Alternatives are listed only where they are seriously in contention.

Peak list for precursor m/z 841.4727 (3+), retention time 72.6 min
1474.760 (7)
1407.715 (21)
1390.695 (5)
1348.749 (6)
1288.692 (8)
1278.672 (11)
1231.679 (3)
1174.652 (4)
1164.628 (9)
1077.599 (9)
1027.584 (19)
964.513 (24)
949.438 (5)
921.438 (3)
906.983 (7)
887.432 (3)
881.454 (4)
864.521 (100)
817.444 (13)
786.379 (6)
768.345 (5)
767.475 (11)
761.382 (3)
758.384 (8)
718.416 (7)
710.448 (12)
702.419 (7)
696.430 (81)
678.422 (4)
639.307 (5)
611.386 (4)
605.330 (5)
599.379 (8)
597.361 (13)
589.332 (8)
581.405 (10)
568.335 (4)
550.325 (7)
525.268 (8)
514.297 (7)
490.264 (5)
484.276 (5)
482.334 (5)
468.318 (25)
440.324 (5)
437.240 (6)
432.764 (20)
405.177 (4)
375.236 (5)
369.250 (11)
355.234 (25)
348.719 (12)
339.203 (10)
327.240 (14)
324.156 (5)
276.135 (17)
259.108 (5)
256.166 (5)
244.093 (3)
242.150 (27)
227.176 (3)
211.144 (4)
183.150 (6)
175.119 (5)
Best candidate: VAAIIIEPIQGEGGFYPAPPELLK
Certainty: 99%
Alternatives: none
Molecular formula: C120H188N26O33
Mass error: +5.2 ppm
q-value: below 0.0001
Protein match: 4-aminobutyrate--2-oxoglutarate transaminase (GPY51_03980, A0A6L9JJV2)
Protein positions: 199-222
Residues whose order the peaks leave open: V1-A3, P8-Q10, G11-E12, P20-K24
Peak labels:
1474.760 (7) (y(14))
1407.715 (21) (?)
1390.695 (5) (?)
1348.749 (6) (b(14))
1288.692 (8) (y(12))
1278.672 (11) (?)
1231.679 (3) (y(11))
1174.652 (4) (y(10))
1164.628 (9) (?)
1077.599 (9) (?)
1027.584 (19) (y(9))
964.513 (24) (?)
949.438 (5) (?)
921.438 (3) (?)
906.983 (7) (y(17) 2+)
887.432 (3) (?)
881.454 (4) (?)
864.521 (100) (y(8))
817.444 (13) (?)
786.379 (6) (?)
768.345 (5) (?)
767.475 (11) (y(7))
761.382 (3) (?)
758.384 (8) (?)
718.416 (7) (?)
710.448 (12) (b(7))
702.419 (7) (?)
696.430 (81) (y(6))
678.422 (4) (y(6)-H2O)
639.307 (5) (?)
611.386 (4) (?)
605.330 (5) (internal PAPPEL)
599.379 (8) (y(5))
597.361 (13) (?)
589.332 (8) (?)
581.405 (10) (b(6))
568.335 (4) (?)
550.325 (7) (internal PPELL)
525.268 (8) (internal PIQGE)
514.297 (7) (y(9) 2+)
490.264 (5) (?)
484.276 (5) (?)
482.334 (5) (?)
468.318 (25) (b(5))
440.324 (5) (a(5))
437.240 (6) (internal PPEL)
432.764 (20) (y(8) 2+)
405.177 (4) (?)
375.236 (5) (y(7)-H2O 2+)
369.250 (11) (internal AAII)
355.234 (25) (b(4))
348.719 (12) (y(6) 2+)
339.203 (10) (internal PIQ)
327.240 (14) (a(4))
324.156 (5) (internal PPE)
276.135 (17) (?)
259.108 (5) (?)
256.166 (5) (internal AAI)
244.093 (3) (internal GEG)
242.150 (27) (b(3))
227.176 (3) (internal II)
211.144 (4) (internal PI)
183.150 (6) (internal PI-CO)
175.119 (5) (?)
Probable second peptide in the scan: FQENSLFDIVDSIR (2+), giving y(1) 175.119, b(2) 276.135, b(3) 405.177, y(4) 490.264, y(5) 589.332, y(6) 702.419, y(7) 817.444, y(8) 964.513, y(9) 1077.599, y(10) 1164.628, y(11) 1278.672, y(12) 1407.715

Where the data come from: The origin of the sample is Photorhabdus laumondii. Protease for the digest: trypsin. Tandem mass spectra were obtained on Q Exactive.